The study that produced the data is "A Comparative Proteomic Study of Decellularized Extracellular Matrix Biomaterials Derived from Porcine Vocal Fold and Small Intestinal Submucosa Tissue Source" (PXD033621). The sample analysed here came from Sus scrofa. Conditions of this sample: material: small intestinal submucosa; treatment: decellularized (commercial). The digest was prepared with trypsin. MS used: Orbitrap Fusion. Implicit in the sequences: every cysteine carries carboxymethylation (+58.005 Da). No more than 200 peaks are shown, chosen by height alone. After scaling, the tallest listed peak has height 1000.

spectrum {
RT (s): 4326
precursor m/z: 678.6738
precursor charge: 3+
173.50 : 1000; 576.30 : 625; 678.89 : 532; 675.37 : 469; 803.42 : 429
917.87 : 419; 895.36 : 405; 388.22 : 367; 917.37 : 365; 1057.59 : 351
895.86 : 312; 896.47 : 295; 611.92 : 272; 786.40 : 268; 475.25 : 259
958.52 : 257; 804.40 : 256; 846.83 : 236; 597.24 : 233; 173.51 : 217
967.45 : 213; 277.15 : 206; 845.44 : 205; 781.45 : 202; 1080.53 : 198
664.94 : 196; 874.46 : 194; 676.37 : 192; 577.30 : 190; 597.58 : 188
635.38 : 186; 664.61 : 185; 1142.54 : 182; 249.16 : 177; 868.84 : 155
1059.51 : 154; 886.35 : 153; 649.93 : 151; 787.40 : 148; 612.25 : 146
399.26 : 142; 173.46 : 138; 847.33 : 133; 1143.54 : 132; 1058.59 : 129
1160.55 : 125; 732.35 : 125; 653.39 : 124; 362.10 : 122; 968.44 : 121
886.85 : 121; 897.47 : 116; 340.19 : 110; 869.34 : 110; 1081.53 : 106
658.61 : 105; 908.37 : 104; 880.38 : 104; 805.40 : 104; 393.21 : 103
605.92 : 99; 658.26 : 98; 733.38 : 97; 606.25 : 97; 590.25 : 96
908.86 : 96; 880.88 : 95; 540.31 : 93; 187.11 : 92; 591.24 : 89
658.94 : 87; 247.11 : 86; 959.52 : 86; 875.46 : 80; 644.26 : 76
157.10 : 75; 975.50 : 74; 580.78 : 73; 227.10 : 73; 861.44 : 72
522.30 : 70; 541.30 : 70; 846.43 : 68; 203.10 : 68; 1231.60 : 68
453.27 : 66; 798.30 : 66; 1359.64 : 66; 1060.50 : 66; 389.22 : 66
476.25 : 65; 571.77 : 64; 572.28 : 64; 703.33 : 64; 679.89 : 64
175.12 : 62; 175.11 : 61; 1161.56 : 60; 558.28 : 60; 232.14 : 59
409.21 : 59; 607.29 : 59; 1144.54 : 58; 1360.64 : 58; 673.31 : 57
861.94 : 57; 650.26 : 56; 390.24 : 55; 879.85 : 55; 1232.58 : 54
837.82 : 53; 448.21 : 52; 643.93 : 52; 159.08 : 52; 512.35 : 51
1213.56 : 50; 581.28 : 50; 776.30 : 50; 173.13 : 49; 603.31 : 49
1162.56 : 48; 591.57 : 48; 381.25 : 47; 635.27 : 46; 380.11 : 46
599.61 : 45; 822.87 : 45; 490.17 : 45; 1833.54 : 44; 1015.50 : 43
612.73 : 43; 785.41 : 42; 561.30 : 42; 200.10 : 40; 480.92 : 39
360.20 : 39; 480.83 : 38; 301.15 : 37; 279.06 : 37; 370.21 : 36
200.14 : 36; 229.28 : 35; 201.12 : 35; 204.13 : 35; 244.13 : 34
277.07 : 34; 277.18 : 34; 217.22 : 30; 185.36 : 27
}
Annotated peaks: 204.13: y2 +GK, 388.22: y4 +PS, 475.25: y5 +S, 576.30: y6 +T, 675.37: y7 +V, 803.42: y8 +Q, 874.46: y9 +A, 975.50: y10 +T, 340.19: b3 +IPE, 453.27: b4 +I, 540.31: b5 +S, 653.39: b6 +I, 781.45: b7 +Q, 896.47: b8 +D, 1059.51: b9 +M[+31.9898], 1160.55: b10 +T, 1359.64: b12 +AQ, 187.11: y2-NH3, 370.21: y4-H2O, 785.41: y8-H2O, 786.40: y8-NH3, 393.21: y8-H2O²⁺, 522.30: b5-H2O, 635.38: b6-H2O, 1142.54: b10-H2O, 301.15: internal TAQ, 362.10: internal DM[+31.9898]T-H2O, 380.11: internal DM[+31.9898]T, 389.22: y4 iso1, 476.25: y5 iso1, 577.30: y6 iso1, 676.37: y7 iso1, 787.40: y8-NH3 iso1, 875.46: y9 iso1, 897.47: b8 iso1, 1060.50: b9 iso1, 1143.54: b10-H2O iso1, 1144.54: b10-H2O iso2, 1161.56: b10 iso1, 1162.56: b10 iso2, 1360.64: b12 iso1
Hits:
1) IPEISIQDM[+31.9898]TAQVTSPSGK (0.90)
Mods: dioxidation on M9 | Chemical formula: C85H144N22O33S | Monoisotopic mass: 2032.9987 Da | Precursor error: +0.4 ppm | Matched intensity: 33% | Bond coverage: 14 of 18 | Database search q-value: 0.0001 | Measured neutral mass: 2033.000 Da